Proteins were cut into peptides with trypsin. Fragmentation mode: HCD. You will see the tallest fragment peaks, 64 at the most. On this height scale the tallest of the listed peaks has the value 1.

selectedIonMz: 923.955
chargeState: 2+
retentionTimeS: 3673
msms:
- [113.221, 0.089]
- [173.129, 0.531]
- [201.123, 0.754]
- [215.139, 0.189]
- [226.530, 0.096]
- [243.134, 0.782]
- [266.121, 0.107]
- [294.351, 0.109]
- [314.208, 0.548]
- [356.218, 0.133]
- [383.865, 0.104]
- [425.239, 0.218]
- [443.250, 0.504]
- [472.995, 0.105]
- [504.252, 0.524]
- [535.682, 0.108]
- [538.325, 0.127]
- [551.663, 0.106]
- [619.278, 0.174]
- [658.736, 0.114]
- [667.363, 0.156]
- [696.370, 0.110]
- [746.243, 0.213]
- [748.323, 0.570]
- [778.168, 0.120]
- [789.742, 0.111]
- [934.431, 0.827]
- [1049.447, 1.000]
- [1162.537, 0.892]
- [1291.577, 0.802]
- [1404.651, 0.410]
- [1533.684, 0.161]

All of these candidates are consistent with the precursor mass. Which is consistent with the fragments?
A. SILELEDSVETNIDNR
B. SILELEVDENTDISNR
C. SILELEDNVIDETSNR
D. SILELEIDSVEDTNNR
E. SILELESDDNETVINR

Final answer: D, SILELEIDSVEDTNNR. Matched b and y ion counts: 7 for A, 7 for B, 7 for C, 11 for D and 7 for E.

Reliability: 0.99
Fragment assignments:
m/z 1049.447: y9
m/z 1162.537: y10
m/z 934.431: y8
m/z 1291.577: y11
m/z 243.134: LE internal
m/z 201.123: b2
m/z 748.323: y6
m/z 314.208: b3
m/z 173.129: a2
m/z 504.252: y4
m/z 443.250: b4
m/z 1404.651: y12
m/z 425.239: b4-18
m/z 215.139: LE-28 internal
m/z 619.278: y5
m/z 667.363: b6-18
m/z 356.218: ILE internal
m/z 538.325: b5-18